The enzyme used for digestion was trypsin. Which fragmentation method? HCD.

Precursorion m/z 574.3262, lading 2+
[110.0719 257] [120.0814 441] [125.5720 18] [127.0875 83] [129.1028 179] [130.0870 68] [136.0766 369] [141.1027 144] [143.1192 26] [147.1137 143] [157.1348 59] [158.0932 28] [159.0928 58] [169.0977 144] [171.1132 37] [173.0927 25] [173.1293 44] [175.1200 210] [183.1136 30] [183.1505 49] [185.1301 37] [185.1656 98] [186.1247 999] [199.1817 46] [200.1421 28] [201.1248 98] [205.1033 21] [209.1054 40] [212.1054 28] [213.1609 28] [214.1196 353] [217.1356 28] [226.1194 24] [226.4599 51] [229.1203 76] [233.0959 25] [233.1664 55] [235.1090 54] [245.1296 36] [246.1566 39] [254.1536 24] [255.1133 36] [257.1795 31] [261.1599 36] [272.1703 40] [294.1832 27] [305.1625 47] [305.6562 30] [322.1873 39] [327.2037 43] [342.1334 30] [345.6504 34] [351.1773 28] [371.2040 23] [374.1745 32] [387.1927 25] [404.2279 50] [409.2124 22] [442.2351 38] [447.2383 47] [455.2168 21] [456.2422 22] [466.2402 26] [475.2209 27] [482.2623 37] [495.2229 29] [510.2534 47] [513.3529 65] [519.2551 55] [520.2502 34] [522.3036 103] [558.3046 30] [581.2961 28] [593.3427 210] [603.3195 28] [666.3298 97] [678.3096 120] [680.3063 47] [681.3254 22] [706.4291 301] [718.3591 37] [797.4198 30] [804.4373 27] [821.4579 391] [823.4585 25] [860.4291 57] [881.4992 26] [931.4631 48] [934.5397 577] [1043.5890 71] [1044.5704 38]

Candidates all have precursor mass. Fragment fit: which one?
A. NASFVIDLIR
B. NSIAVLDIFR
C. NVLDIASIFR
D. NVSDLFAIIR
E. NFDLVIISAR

Answer: C (NVLDIASIFR). The b and y ions that match come to 2 for A, 2 for B, 10 for C, 3 for D and 2 for E.

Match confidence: secure
Peak annotations:
120.0814,imm(F)
157.1348,internal-IA-CO
158.0932,y1-NH3
173.1293,internal-SI-CO
175.1200,y1
183.1136,internal-SI-H2O
185.1301,internal-IA
185.1656,internal-VL-CO
186.1247,a2
201.1248,internal-SI
213.1609,internal-VL
214.1196,b2
229.1203,internal-LD
233.1664,internal-IF-CO
261.1599,internal-IF
305.1625,y2-NH3
322.1873,y2
327.2037,b3
442.2351,b4
522.3036,y4
593.3427,y5
706.4291,y6
804.4373,y7-NH3
821.4579,y7
934.5397,y8